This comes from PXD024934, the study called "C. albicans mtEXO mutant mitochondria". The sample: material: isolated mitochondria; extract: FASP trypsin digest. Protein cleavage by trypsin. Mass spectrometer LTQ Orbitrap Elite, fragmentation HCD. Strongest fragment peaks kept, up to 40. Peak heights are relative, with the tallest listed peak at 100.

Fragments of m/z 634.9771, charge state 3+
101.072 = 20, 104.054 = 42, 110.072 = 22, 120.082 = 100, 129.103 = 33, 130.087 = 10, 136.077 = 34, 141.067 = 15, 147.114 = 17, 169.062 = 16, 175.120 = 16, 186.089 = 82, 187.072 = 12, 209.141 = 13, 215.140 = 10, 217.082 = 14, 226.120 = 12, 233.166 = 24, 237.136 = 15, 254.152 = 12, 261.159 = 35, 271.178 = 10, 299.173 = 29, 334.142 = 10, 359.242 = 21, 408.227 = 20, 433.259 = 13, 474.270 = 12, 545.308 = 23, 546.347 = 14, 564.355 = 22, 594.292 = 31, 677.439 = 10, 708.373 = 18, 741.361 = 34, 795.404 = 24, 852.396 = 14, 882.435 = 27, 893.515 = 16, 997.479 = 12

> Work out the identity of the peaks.
y(1) +K 147.11 | y(2) +N 261.16 | y(3) +F 408.23 | y(5) +GE 594.29 | y(6) +F 741.36 | y(9) +GAQ 997.48 | b(2) +AN 186.09 | b(3) +I 299.17 | y(1)-H2O 129.10 | y(1)-NH3 130.09 | y(7)-NH3 852.40 | b(2)-NH3 169.06 | a(3) 271.18 | internal-GE 187.07 | internal-LT 215.14 | internal-TD 217.08 | internal-FGE 334.14 | Imm-Q 101.07 | Imm-M 104.05 | Imm-F 120.08

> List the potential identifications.
ANIFLTDMGAQFGEFNK
Posterior probability: 99%

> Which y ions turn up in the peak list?
y1, y2, y3, y5, y6 and y9.

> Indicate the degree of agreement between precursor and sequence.
That is an error of +5.9 ppm, since the calculated m/z is 634.9733.

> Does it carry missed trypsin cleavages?
No site was missed.

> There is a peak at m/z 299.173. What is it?
m/z: 299.173 | Ion: b(3) | Description: the first 3 residues (ANI), charge 1+